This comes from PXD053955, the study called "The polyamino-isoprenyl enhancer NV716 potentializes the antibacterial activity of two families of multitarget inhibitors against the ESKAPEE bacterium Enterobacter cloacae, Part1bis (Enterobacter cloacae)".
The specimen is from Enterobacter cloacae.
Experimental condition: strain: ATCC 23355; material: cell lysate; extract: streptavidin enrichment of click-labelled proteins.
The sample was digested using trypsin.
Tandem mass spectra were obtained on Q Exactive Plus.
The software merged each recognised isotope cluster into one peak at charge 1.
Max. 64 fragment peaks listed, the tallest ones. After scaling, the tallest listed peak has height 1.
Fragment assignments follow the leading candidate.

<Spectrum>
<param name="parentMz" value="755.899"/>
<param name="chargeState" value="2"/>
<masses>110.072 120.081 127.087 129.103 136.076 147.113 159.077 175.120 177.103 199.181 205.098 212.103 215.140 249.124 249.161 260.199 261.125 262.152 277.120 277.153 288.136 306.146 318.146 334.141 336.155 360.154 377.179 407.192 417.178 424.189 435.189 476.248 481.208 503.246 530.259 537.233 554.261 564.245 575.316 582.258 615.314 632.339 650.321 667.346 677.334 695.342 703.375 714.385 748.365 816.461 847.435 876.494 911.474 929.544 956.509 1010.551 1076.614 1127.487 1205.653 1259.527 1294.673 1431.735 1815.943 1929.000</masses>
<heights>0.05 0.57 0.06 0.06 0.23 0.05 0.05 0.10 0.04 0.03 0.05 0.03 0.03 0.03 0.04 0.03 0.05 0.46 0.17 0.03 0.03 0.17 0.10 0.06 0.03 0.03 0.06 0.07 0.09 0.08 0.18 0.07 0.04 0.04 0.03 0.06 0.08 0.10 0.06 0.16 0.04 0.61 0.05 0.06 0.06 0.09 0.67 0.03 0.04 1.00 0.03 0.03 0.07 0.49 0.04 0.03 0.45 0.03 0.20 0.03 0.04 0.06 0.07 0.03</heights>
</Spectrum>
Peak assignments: F immonium 120.081, b(2) 159.077, y(1) 175.120, internal GF-CO 177.103, internal GF 205.098, internal FE-CO 249.124, y(2) 262.152, internal FE 277.120, b(3)-H2O 288.136, b(3) 306.146, internal GFE 334.141, y(3)-NH3 360.154, y(3) 377.179, a(4) 407.192, b(4)-H2O 417.178, internal FEF 424.189, b(4) 435.189, y(4) 476.248, internal GFEF 481.208, a(5) 554.261, b(5)-H2O 564.245, y(5) 575.316, b(5) 582.258, y(6)-NH3 615.314, y(6) 632.339, a(6) 667.346, b(6)-H2O 677.334, b(6) 695.342, y(7) 703.375, y(8) 816.461, y(9) 929.544, y(10) 1076.614, y(11) 1205.653
Top candidate: TGFEFILAGVVDSR
Confidence in the match: secure
Share of listed intensity explained: 81% | Bonds covered: 12 of 13 | Order not fixed by the main ion series: T1-G2